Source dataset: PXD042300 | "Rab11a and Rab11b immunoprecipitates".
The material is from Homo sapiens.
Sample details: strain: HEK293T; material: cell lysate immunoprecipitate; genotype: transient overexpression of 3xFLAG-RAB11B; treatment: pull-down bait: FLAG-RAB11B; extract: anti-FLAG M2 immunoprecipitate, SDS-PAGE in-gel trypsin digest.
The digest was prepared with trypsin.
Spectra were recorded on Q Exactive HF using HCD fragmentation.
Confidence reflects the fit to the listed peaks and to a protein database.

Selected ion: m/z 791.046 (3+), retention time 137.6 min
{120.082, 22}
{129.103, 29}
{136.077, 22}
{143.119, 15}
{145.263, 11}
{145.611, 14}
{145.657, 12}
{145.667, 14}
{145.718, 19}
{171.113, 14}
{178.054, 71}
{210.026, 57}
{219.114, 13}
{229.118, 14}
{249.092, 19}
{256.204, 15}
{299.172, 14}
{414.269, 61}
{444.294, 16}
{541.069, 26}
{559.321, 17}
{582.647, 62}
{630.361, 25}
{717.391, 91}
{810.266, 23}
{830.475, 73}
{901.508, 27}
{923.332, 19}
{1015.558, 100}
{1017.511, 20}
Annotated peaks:
- LG-28 internal, 143.119
- LG internal, 171.113
- b2, 249.092
- NAL internal, 299.172
- y4, 444.294
- y5, 559.321
- y6, 630.361
- y7, 717.391
- b8-18, 810.266
- y8, 830.475
- y9, 901.508
- y10, 1015.558
Proposed peptide: TM[+15.9949]M[+15.9949]AC[+57.0215]GGSIQTSVNALSADVLGR, 90%
Theoretical neutral mass: 2370.0978 Da; Share of listed intensity explained: 46%; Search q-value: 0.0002; Protein: T-complex protein 1 subunit eta (CCT7, Q99832); Taxon: Homo sapiens; Order taken from the database: T1-M2, M3-V13, V20-R23